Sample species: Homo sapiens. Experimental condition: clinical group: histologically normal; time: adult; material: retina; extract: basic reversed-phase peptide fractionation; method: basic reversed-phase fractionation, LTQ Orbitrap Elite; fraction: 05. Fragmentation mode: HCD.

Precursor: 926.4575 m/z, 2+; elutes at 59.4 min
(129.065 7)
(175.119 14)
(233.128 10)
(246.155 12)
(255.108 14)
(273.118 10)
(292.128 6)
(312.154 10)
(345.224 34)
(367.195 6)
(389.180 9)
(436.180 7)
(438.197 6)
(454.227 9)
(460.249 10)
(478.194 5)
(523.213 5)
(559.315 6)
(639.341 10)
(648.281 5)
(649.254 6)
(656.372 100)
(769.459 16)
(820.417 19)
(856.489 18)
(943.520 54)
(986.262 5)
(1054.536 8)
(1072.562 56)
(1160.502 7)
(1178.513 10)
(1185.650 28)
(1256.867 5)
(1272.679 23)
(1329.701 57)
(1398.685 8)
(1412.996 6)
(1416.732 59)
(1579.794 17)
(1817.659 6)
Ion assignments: [(175.119, "y1"), (246.155, "y2"), (255.108, "b3-18"), (273.118, "b3"), (292.128, "internal QY"), (312.154, "internal PVD"), (345.224, "y3"), (436.180, "b4"), (460.249, "y4"), (523.213, "b5"), (559.315, "y5"), (639.341, "y6-17"), (649.254, "b7-18"), (656.372, "y6"), (769.459, "y7"), (856.489, "y8"), (943.520, "y9"), (1072.562, "y10"), (1185.650, "y11"), (1272.679, "y12"), (1329.701, "y13"), (1416.732, "y14"), (1579.794, "y15")]
Hits:
1. GSQYSGSLESSIPVDVAR [confident, 99%]
Modifications: none; Monoisotopic mass: 1850.9010 Da; Precursor mass error: -0.3 ppm; Intensity explained: 81%; Protein: TBC1 domain family member 10B (TBC1D10B, Q4KMP7); Residues: 312-329; Species: Homo sapiens; Precursor neutral mass: 1850.900 Da; Stretches of unproven order: G1-Q3